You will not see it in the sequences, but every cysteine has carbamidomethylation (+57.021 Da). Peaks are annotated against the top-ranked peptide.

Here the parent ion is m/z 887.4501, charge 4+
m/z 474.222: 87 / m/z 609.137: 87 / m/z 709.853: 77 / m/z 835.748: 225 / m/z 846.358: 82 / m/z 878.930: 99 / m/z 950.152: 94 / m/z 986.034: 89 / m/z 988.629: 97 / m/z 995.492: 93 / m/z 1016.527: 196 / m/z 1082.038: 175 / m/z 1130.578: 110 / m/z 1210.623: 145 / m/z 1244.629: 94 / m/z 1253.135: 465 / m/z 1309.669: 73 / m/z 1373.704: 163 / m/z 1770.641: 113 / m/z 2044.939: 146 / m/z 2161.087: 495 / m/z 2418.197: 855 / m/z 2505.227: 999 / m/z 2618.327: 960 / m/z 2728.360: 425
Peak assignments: 2505.227 y24, 2618.327 y25, 2418.197 y23, 2161.087 y20, 1253.135 y24²⁺, 2728.360 y26-H2O, 835.748 y24³⁺, 1016.527 y19²⁺, 1373.704 y26²⁺, 1130.578 y21²⁺, 1244.629 y24-NH3²⁺, 1309.669 y25²⁺
Best match: VETTDGVVQLSGTVETQEQSDRAESIAKAVDGVK
Posterior probability: 0.60

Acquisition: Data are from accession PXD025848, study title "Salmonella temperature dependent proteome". The sample analysed here came from Salmonella enterica subsp. enterica serovar Typhimurium str. 14028S. The sample: strain: 14028s (NCTC 12023); genotype: wild type; material: whole cell lysate; treatment: growth temperature 20 °C; medium: LB medium. Peptides were produced with trypsin as the protease. The data come from Q Exactive.